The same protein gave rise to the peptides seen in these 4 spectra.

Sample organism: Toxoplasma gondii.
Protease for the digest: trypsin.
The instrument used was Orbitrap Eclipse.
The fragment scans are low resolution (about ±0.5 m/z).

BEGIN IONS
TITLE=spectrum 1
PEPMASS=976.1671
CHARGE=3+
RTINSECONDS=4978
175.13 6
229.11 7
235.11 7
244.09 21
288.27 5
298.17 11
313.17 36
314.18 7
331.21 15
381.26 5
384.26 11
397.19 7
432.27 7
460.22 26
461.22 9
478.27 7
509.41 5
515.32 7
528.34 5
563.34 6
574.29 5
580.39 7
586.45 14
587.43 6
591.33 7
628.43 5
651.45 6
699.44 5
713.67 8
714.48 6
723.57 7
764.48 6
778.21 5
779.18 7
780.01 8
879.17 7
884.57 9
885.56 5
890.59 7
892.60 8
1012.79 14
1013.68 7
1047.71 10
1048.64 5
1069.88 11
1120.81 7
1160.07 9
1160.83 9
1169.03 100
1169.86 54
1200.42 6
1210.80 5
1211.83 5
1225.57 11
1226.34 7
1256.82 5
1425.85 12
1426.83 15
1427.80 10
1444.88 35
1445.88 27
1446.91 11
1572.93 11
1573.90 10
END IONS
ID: DQSFLPTNAPVAIQPHYYGQLPSVQR
P(correct): 99%
Ions assigned: 175.13 -> y(1); 244.09 -> b(2); 313.17 -> b(3)-H2O; 331.21 -> b(3); 384.26 -> y(3)-H2O; 460.22 -> b(4)-H2O; 478.27 -> b(4); 563.34 -> a(5); 574.29 -> b(5)-NH3; 586.45 -> y(5); 587.43 -> y(5) M+1; 591.33 -> b(5); 699.44 -> y(6); 879.17 -> y(15)(2+); 884.57 -> y(8); 1012.79 -> y(18)(2+); 1047.71 -> y(9); 1048.64 -> y(9) M+1; 1069.88 -> y(19)(2+); 1169.03 -> y(21)(2+); 1225.57 -> y(22)(2+); 1426.83 -> y(12)-H2O; 1444.88 -> y(12); 1445.88 -> y(12) M+1; 1572.93 -> y(13); 1573.90 -> y(13) M+1

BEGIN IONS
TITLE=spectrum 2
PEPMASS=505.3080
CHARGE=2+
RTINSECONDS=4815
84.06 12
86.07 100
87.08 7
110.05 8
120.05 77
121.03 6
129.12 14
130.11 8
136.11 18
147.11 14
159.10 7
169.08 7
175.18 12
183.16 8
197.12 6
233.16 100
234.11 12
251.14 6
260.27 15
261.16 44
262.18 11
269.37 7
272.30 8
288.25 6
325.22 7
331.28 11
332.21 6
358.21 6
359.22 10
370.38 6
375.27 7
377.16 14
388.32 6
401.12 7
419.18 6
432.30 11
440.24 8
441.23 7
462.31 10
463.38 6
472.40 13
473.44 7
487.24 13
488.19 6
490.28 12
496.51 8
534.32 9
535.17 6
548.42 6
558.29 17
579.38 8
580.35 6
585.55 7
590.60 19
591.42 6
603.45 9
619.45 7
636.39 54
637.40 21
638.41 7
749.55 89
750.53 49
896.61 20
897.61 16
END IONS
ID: LFLGFTALK
P(correct): 99%
Ions assigned: 120.05 -> immonium F; 129.12 -> y(1)-H2O; 147.11 -> y(1); 233.16 -> a(2); 260.27 -> y(2); 261.16 -> b(2); 331.28 -> y(3); 375.27 -> y(7)(2+); 432.30 -> y(4); 496.51 -> precursor-H2O(2+); 579.38 -> y(5); 619.45 -> y(6)-NH3; 636.39 -> y(6); 637.40 -> y(6) M+1; 749.55 -> y(7); 896.61 -> y(8)

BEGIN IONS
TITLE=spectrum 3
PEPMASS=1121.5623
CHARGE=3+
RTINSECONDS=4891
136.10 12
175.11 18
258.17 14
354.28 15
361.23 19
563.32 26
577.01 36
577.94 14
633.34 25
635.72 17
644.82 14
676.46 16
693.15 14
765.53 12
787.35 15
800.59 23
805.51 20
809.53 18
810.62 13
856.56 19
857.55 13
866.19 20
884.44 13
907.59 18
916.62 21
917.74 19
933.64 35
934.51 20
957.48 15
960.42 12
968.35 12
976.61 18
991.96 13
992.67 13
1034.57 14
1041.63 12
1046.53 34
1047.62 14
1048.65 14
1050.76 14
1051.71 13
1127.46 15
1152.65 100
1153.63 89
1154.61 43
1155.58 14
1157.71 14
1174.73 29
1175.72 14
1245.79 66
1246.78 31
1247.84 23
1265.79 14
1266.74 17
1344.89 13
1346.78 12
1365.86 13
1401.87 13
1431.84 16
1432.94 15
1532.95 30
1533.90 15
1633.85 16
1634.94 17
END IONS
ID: SEHKLQSM[Oxidation]TETIQSLTTSVAQLQEISDVSR
P(correct): 99%
Ions assigned: 175.11 -> y(1); 354.28 -> b(3); 361.23 -> y(3); 563.32 -> y(5); 644.82 -> b(11)(2+) or b(17)(3+); 676.46 -> y(6); 765.53 -> b(13)(2+); 805.51 -> y(7); 856.56 -> b(15)-H2O(2+); 933.64 -> y(8); 934.51 -> y(8) M+1; 957.48 -> b(8); 1041.63 -> b(9)-NH3; 1046.53 -> y(9); 1047.62 -> y(9) M+1; 1050.76 -> b(19)-H2O(2+); 1152.65 -> y(21)(2+); 1157.71 -> y(10)-NH3; 1174.73 -> y(10); 1175.72 -> y(10) M+1; 1245.79 -> y(11); 1246.78 -> y(11) M+1; 1344.89 -> y(12); 1401.87 -> b(12); 1431.84 -> y(13); 1432.94 -> y(13) M+1; 1532.95 -> y(14); 1533.90 -> y(14) M+1; 1633.85 -> y(15); 1634.94 -> y(15) M+1

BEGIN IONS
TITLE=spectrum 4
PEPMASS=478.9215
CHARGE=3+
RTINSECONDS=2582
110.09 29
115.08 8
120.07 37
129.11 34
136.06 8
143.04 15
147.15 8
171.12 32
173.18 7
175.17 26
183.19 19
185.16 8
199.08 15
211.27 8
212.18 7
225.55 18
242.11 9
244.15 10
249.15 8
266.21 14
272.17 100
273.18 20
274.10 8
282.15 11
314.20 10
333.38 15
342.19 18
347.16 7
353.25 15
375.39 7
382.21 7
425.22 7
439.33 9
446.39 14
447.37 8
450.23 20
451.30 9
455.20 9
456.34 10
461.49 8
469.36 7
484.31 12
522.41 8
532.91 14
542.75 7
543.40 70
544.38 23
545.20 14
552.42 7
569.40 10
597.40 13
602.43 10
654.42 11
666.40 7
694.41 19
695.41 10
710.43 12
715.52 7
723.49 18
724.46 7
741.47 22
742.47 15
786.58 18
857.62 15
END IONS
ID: GSHAPPFPTPLGTR
P(correct): 99%
Ions assigned: 110.09 -> immonium H; 120.07 -> immonium F; 175.17 -> y(1); 272.17 -> y(5)(2+); 282.15 -> b(3); 333.38 -> y(3); 353.25 -> b(4); 446.39 -> y(4); 450.23 -> b(5); 543.40 -> y(5); 544.38 -> y(5) M+1; 694.41 -> b(7); 695.41 -> b(7) M+1; 723.49 -> y(7)-H2O; 741.47 -> y(7)

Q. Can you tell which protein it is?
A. Tola protein (TGME49_231840, A0A125YG78).

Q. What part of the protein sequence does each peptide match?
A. SEHKLQSMTETIQSLTTSVAQLQEISDVSR (465-494), LFLGFTALK (672-680), DQSFLPTNAPVAIQPHYYGQLPSVQR (802-827), GSHAPPFPTPLGTR (869-882).

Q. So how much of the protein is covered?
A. That is 79 of 946 residues, so 8%.